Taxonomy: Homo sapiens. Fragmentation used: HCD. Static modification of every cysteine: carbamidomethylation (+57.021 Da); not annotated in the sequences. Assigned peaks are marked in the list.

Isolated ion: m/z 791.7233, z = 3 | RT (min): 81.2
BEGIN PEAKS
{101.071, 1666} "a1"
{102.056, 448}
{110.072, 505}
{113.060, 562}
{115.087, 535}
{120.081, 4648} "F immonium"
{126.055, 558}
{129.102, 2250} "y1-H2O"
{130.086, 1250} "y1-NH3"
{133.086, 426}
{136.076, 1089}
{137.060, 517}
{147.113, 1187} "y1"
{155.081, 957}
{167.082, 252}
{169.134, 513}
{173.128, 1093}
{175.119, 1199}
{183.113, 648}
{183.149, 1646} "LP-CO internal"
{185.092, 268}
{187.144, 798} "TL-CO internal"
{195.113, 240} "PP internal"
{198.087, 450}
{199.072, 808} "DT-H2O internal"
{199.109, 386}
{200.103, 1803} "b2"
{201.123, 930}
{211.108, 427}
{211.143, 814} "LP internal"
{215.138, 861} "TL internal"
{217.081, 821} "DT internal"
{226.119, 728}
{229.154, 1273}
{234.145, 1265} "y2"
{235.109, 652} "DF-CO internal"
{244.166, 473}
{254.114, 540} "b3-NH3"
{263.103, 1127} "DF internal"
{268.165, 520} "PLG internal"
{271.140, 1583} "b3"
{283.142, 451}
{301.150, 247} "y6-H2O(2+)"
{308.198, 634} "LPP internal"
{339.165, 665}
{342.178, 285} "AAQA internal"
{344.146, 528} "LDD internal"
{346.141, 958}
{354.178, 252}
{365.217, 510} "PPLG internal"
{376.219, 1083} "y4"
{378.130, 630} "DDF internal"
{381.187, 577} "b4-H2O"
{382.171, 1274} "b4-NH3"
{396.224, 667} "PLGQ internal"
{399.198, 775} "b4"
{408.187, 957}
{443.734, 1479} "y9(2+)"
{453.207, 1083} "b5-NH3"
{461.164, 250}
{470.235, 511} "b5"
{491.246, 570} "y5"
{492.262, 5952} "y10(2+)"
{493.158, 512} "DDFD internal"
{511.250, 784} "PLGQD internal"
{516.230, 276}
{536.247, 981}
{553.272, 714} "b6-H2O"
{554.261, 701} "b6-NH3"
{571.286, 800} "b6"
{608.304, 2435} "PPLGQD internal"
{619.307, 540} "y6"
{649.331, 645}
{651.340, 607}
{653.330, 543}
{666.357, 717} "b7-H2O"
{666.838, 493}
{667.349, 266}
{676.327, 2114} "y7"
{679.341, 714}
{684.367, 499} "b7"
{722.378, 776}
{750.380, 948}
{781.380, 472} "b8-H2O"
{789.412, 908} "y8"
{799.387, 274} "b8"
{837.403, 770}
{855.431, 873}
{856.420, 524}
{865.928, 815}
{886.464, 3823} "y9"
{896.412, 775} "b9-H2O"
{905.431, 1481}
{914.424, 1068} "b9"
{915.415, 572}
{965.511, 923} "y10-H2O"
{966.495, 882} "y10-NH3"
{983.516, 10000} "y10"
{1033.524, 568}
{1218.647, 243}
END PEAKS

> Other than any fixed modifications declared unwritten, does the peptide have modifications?
No modifications to list.

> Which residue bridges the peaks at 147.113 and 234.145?
The step is 87.032; serine (S) has residue mass 87.032 and matches it.

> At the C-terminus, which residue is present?
The residue is lysine (K).

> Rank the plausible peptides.
QAAQATLDDFDTLPPLGQDAASK
Estimated confidence: very strong, 99%

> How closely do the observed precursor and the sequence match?
Calculated m/z 791.7238 implies an error of -0.6 ppm.

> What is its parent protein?
Talin-1 (TLN1, Q9Y490), residues 507 to 529.